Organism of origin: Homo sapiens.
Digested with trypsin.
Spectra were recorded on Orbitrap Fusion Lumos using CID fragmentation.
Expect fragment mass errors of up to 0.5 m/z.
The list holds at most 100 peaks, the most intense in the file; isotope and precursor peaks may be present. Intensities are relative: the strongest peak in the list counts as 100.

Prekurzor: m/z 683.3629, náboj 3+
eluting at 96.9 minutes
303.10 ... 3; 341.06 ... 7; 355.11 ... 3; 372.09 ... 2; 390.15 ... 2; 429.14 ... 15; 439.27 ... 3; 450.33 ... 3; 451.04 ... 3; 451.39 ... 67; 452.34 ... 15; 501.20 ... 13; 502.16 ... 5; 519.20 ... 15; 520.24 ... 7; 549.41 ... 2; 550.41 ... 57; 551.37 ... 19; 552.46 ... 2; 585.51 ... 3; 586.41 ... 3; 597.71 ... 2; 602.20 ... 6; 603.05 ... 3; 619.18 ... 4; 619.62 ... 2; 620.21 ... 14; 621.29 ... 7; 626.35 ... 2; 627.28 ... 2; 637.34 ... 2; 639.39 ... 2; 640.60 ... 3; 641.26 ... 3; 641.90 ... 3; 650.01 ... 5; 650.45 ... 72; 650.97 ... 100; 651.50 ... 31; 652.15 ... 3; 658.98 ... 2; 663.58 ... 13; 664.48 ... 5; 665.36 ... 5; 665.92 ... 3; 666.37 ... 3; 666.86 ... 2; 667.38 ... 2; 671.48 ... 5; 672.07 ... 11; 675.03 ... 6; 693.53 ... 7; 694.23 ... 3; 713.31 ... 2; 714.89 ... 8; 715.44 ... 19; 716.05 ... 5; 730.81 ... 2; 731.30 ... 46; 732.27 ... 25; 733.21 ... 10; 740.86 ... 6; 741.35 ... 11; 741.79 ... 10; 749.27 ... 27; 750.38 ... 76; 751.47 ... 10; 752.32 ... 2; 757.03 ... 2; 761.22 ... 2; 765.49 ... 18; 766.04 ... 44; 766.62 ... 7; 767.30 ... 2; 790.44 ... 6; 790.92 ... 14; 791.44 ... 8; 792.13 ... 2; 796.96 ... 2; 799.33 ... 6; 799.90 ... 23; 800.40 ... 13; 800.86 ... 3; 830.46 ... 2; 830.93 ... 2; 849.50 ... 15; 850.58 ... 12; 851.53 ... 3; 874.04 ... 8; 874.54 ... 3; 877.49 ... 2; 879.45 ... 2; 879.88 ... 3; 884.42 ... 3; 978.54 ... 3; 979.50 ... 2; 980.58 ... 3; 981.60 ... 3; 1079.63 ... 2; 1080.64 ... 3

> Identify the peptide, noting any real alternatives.
[Acetyl]-MESETEPEPVTLLVK[TMTpro] (99%)

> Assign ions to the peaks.
303.10	b2
390.15	b3
451.39	y1
452.34	y1 M+1
501.20	b4-H2O
502.16	b4-H2O M+1
519.20	b4
550.41	y2
551.37	y2 M+1
620.21	b5
621.29	b5 M+1
650.45	y9^2+
663.58	y3
664.48	y3 M+1
715.44	y10^2+
731.30	b6-H2O
732.27	b6-H2O M+1
749.27	b6
765.49	y11^2+

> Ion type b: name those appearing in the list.
b2, b3, b4, b5 and b6.

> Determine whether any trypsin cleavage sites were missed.
No missed cleavages.

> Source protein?
Homocysteine-responsive endoplasmic reticulum-resident ubiquitin-like domain member 1 protein (HERPUD1, Q15011), residues 1 to 15.

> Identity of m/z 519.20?
m/z 519.20 corresponds to b4, i.e. the first 4 residues (MESE), charge 1+.